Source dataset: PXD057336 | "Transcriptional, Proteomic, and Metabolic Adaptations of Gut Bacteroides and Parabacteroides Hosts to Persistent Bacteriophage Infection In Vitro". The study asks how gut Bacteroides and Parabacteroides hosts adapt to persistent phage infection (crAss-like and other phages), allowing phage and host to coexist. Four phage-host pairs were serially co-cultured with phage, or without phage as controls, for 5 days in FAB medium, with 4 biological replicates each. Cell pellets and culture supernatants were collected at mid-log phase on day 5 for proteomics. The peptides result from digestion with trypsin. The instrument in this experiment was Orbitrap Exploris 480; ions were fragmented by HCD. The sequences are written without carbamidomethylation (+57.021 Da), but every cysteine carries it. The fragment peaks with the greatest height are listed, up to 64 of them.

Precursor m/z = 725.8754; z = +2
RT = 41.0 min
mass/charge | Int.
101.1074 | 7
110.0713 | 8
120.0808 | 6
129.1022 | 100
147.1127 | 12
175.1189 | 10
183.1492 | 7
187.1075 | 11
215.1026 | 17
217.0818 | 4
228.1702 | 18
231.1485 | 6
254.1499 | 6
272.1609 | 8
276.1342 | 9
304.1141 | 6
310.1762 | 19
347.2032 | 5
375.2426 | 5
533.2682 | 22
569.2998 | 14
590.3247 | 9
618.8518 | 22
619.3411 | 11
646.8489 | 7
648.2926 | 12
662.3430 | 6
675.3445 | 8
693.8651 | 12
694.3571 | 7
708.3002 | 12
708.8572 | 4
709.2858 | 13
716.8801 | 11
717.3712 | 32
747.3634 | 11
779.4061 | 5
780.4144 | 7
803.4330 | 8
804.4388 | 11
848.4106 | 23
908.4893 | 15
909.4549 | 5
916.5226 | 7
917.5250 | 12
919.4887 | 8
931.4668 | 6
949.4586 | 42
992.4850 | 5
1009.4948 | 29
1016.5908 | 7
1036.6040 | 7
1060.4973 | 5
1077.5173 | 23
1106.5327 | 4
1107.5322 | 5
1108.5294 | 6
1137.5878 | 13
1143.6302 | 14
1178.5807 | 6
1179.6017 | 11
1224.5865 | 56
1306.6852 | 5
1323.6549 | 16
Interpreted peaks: 147.1127 -> y1, 779.4061 -> y6, 1009.4948 -> y8, 1137.5878 -> y9, 569.2998 -> y9²⁺, 215.1026 -> b2, 1077.5173 -> b9, 129.1022 -> y1-H2O, 187.1075 -> a2, 716.8801 -> prec-H2O²⁺, 717.3712 -> prec-NH3²⁺, 101.1074 -> imm K, 120.0808 -> imm F
Assignment: DVVKTEEEFRAK - probable
Formula: C63H103N17O22; Theoretical neutral mass: 1449.7464 Da; Precursor mass error: -7.0 ppm; Explained intensity: 33%
Probable co-eluting peptide: KVFQTTVDGETAR (2+), giving 175.1189 -> y1, 228.1702 -> b2, 347.2032 -> y3, 533.2682 -> y5, 648.2926 -> y6, 747.3634 -> y7, 848.4106 -> y8, 919.4887 -> b8, 949.4586 -> y9, 1224.5865 -> y11, 1323.6549 -> y12